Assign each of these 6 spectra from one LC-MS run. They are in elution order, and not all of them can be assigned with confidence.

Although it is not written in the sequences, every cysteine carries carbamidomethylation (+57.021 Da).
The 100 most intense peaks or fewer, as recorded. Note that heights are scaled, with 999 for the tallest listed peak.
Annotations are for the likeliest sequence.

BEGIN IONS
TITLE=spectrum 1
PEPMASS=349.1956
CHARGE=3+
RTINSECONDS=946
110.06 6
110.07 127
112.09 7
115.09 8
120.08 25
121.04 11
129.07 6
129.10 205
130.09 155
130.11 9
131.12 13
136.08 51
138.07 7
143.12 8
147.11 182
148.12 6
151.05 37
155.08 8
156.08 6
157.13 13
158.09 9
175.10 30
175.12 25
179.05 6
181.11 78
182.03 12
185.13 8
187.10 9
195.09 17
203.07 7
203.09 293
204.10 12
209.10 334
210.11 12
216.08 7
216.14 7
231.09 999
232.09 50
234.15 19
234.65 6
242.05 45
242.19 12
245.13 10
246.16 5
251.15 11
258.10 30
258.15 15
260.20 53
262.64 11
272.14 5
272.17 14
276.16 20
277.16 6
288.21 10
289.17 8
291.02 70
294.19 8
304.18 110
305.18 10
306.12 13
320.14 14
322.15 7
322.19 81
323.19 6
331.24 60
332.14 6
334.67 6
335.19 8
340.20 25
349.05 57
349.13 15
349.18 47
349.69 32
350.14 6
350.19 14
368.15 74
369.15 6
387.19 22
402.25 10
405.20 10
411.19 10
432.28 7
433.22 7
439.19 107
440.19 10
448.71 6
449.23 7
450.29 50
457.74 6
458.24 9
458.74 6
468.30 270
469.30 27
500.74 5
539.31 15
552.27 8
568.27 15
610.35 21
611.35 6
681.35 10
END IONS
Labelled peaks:
175.12: y1 +R
289.17: y2 +N
402.25: y3 +I
539.31: y4 +H
610.35: y5 +A
158.09: y1-NH3
272.14: y2-NH3
458.24: y8-NH3 2+
245.13: b5-H2O 2+
110.07: immonium H
112.09: immonium R-NH3
458.74: y8-NH3 2+ isotope
611.35: y5 isotope
Candidate sequences: {"LQGHAHINR": "tentative"}

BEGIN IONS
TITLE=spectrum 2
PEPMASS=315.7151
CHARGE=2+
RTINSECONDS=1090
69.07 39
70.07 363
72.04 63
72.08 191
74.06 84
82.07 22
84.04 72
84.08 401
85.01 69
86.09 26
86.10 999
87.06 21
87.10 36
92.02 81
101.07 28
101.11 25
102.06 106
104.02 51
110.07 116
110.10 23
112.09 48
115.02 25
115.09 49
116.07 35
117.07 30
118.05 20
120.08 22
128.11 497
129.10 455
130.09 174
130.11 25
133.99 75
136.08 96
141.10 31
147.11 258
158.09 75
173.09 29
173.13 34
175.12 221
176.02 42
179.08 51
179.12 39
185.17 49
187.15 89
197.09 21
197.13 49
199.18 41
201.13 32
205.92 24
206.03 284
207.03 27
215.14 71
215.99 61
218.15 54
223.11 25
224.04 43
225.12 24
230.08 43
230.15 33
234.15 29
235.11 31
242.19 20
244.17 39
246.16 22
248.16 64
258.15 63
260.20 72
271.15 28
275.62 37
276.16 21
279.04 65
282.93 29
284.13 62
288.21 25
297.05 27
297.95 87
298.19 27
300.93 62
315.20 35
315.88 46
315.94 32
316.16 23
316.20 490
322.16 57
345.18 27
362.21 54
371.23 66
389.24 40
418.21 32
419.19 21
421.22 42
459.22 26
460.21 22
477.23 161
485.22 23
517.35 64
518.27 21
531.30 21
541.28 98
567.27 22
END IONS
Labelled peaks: no ion series assigned
Candidate sequences: unassigned

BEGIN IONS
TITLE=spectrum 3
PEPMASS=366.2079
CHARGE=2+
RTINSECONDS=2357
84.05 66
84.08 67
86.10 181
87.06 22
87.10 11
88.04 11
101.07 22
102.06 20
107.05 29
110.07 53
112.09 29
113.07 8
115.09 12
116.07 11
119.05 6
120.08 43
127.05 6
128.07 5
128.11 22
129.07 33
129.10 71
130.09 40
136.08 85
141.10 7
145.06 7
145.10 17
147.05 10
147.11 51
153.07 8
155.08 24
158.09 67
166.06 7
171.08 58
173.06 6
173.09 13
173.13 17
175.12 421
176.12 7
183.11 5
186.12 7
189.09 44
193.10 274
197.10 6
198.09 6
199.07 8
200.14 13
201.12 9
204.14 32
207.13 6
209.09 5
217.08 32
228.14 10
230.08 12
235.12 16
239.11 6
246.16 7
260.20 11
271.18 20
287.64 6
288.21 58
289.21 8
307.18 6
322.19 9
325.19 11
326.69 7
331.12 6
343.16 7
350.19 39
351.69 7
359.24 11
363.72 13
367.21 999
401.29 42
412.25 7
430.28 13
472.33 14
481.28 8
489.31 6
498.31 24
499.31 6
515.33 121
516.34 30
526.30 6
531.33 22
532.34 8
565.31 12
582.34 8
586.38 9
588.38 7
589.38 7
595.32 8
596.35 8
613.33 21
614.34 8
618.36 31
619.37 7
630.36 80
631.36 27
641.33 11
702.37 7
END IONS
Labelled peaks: no ion series assigned
Candidate sequences: no reliable match

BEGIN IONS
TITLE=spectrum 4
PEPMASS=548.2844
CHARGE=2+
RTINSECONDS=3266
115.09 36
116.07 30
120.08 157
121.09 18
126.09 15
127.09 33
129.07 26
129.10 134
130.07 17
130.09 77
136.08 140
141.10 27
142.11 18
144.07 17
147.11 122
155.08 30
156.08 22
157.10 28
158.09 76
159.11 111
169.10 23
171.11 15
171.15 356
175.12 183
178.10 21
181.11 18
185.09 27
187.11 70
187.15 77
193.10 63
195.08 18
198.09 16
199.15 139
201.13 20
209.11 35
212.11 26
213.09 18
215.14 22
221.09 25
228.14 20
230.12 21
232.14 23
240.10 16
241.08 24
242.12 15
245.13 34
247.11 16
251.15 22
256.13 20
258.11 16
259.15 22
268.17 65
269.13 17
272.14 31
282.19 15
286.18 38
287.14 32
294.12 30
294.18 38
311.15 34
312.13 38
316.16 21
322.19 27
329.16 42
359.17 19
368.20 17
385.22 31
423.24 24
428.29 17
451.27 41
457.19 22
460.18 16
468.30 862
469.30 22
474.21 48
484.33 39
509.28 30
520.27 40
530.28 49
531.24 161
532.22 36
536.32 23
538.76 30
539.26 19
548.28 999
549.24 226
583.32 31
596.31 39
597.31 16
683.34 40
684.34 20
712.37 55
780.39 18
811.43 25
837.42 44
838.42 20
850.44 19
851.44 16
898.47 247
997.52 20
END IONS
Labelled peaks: no ion series assigned
Candidate sequences: unknown

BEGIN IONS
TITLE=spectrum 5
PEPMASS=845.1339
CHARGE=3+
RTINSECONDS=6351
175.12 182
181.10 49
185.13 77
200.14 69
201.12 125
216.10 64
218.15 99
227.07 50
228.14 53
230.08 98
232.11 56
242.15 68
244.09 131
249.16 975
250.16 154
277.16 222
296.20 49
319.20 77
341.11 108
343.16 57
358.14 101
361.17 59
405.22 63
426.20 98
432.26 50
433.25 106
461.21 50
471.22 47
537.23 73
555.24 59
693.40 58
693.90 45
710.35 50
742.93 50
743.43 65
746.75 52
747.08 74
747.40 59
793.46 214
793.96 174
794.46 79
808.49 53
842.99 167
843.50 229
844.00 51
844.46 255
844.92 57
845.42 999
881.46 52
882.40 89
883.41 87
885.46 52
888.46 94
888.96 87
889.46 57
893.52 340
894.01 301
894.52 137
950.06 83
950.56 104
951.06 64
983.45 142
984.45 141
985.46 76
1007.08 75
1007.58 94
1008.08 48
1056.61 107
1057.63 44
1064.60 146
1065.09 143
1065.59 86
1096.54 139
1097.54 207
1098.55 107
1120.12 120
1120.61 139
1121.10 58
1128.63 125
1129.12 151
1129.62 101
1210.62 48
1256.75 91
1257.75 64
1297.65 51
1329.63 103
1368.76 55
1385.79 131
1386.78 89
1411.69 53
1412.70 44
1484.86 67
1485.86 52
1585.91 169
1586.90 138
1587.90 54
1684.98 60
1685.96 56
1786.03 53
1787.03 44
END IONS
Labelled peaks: no ion series assigned
Candidate sequences: unknown

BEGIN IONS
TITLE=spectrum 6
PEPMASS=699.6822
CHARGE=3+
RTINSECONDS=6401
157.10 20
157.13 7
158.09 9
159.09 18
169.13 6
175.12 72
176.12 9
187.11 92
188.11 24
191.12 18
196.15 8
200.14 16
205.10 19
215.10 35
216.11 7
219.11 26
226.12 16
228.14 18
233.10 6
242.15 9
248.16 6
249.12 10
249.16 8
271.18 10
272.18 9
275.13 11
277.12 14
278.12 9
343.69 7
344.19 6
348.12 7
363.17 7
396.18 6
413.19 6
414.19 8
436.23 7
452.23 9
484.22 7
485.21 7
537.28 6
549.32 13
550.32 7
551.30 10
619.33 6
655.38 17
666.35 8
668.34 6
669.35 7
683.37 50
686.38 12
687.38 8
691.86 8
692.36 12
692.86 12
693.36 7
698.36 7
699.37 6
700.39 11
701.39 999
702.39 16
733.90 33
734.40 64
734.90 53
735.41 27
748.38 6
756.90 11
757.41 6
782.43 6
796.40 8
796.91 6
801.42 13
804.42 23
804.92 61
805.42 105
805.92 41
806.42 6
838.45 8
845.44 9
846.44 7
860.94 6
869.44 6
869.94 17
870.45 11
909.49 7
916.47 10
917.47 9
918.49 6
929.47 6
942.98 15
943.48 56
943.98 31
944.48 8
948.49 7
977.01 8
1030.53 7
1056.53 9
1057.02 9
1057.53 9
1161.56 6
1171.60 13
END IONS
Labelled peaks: no ion series assigned
Candidate sequences: no confident match

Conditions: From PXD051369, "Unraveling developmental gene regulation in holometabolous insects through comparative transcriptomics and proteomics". The biological source of the sample is Bombyx mori. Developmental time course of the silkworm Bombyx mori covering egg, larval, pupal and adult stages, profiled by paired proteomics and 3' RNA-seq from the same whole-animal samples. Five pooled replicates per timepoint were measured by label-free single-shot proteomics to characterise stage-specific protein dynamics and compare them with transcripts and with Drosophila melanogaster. Enzymatic digestion was performed using trypsin. The fragmentation method was HCD, and the measurements were made on Orbitrap Exploris 480.